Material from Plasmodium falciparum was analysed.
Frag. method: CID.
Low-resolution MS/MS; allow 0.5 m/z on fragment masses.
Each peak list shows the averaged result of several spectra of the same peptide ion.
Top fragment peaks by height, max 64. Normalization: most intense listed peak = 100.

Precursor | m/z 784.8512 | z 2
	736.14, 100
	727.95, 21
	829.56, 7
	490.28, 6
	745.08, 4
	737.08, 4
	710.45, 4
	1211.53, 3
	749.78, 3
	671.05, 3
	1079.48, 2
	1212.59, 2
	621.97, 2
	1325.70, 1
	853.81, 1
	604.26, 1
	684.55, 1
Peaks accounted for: 490.28 is y4, 671.05 is y11^2, 727.95 is y12^2, 736.14 is p-H3PO4^2, 829.56 is y7, 1079.48 is b9
Candidates, best first:
1. NNETNS[Phospho]PNKTELK - highly likely, 85%
2. NNET[Phospho]NSPNKTELK - less likely, 15%
Positional isomers that this scan does not fully resolve.
Elemental formula: C60H102N19O28P; Calculated monoisotopic mass: 1567.6879 Da; Bond coverage: 4 of 12